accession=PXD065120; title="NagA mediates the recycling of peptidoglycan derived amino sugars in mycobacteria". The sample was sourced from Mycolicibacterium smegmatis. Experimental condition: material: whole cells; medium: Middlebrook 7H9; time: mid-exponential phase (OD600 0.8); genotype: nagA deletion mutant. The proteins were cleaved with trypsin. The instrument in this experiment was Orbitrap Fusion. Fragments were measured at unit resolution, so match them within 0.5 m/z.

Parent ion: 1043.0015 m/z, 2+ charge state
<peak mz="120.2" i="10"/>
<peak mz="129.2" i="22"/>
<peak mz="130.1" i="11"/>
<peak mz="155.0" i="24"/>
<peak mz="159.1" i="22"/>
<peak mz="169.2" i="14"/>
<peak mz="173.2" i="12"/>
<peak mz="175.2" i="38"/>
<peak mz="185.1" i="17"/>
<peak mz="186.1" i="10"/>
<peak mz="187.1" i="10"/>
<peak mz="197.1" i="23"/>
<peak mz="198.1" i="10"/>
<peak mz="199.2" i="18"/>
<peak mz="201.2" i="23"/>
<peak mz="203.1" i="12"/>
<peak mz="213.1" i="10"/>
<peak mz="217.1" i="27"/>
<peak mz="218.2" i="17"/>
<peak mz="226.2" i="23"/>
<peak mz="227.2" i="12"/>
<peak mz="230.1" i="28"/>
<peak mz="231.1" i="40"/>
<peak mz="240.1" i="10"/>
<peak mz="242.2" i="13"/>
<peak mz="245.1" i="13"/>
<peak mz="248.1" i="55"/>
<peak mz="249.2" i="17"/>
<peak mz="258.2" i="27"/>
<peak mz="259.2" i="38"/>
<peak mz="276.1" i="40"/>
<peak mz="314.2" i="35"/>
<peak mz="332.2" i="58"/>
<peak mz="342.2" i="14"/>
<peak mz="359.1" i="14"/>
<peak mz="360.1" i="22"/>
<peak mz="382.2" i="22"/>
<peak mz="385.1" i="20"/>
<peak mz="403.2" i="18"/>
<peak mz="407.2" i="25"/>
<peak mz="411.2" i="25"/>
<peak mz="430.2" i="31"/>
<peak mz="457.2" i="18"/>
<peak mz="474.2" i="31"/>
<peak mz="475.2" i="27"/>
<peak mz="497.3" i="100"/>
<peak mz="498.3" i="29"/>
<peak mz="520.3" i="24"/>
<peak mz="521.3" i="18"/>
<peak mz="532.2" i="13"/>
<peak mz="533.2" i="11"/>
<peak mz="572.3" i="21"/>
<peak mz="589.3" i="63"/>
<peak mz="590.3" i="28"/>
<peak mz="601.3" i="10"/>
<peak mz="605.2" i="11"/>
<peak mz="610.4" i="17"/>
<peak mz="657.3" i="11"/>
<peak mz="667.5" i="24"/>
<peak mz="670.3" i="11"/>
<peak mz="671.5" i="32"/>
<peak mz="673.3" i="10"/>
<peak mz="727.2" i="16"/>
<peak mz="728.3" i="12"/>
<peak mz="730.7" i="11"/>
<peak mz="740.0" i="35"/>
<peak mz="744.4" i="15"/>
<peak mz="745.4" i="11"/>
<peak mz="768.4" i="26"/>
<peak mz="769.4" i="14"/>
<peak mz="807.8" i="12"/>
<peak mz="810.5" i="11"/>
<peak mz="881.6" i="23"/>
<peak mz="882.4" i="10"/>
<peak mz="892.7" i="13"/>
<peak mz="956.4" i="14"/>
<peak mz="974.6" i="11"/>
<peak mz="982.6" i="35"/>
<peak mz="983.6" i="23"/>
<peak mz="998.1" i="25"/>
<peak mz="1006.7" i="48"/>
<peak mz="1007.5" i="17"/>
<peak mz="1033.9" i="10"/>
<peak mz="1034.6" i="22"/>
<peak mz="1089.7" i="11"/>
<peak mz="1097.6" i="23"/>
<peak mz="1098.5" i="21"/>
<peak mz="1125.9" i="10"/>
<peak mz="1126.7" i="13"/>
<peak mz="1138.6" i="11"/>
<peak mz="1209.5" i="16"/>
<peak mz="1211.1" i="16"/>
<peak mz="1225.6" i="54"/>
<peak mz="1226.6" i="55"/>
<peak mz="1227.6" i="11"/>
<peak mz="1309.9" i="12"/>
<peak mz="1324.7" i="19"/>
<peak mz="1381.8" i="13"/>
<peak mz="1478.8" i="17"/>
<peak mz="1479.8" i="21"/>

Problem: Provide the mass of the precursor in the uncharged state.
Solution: 2083.988 Da, which is the difference m/z − 1.00728 multiplied by 2.

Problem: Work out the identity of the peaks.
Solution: y1 +R (175.2) | y3 +MT (407.2) | y4 +L (520.3) | y5 +F (667.5) | y6 +T (768.4) | y7 +L (881.6) | y8 +T (982.6) | y9 +D (1097.6) | y10 +Q (1225.6) | y11 +V (1324.7) | y12 +G (1381.8) | y13 +P (1478.8) | y13(2+) (740.0) | b3-17 (360.1) | b4-18 (474.2) | b5-18 (589.3) | b7-17 (744.4) | a2 (248.1) | y2-18 or b2-18 (258.2) | b2-17 or y2-17 (259.2) | y2 or b2 (276.1) | p-18(2+) (1033.9) | immonium F (120.2) | y6 iso1 (769.4) | y7 iso1 (882.4) | y8 iso1 (983.6)

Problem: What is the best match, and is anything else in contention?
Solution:
* QFTDDPGVQDTLTFLMTR [99%]

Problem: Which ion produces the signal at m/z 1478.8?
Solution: What appears at m/z 1478.8 is y13, namely the last 13 residues (PGVQDTLTFLMTR), charge 1+.

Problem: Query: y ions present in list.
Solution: y1, y3, y4, y5, y6, y7, y8, y9, y10, y11, y12 and y13.

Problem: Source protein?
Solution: Catalase (MSMEI_6052, I7FUD1), residues 173 to 190.